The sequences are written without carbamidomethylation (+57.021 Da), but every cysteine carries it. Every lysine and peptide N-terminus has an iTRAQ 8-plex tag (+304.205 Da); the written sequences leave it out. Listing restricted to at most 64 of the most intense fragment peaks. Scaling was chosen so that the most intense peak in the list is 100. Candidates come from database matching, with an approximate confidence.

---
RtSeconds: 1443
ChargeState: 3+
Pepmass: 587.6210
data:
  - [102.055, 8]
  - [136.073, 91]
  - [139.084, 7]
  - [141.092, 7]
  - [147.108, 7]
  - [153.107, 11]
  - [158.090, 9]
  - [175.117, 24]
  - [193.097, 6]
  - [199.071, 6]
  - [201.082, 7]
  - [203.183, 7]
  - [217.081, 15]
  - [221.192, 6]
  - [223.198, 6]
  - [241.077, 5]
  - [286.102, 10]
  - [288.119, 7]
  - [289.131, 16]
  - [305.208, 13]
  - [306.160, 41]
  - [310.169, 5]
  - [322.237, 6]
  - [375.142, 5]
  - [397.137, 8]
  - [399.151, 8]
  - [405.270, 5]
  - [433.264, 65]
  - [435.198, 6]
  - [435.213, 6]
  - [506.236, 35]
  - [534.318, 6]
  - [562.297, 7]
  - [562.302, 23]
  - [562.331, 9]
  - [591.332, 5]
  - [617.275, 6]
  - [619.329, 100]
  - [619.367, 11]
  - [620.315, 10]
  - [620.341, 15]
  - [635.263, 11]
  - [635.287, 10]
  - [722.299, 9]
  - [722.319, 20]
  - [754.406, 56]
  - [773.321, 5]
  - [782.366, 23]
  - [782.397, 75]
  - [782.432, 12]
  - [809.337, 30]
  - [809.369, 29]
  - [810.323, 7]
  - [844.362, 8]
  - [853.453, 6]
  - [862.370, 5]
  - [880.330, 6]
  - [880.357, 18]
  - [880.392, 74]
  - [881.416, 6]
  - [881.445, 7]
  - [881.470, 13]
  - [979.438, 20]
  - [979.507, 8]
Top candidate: QEGYVASSEAEMR
Match confidence: 99%
Mods: only the fixed ones
Error: +3.3 ppm
Intensity explained: 66%
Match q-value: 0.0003
Protein: Titin (TTN, A0ABI8A553)
Residues: 336-348
Measured neutral mass: 1759.841 Da
Stretches of unproven order: none
Marked peaks:
mz,ion
175.117,y1
306.160,y2
435.198,y3
506.236,y4
635.287,y5
722.319,y6
809.337,y7
880.392,y8
979.438,y9
433.264,b1
562.302,b2
619.329,b3
782.397,b4
881.470,b5
158.090,y1-NH3
289.131,y2-NH3
617.275,y5-H2O
862.370,y8-H2O
405.270,a1
534.318,a2
591.332,a3
199.071,int(SE-H2O)
217.081,int(SE)
288.119,int(SEA)
102.055,immonium E
136.073,immonium Y
305.208,tag ion

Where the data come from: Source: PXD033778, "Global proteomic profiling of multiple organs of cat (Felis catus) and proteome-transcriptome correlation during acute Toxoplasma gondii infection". The sample analysed here came from Felis catus. Cats were orally infected with Toxoplasma gondii PRU cysts or given PBS, and six organs were harvested on day 7 post-infection. iTRAQ 8-plex proteomics compared infected and control cats in each organ. Sample details: time: 7 days post-infection. Proteins were digested with trypsin. Which instrument? TripleTOF 5600.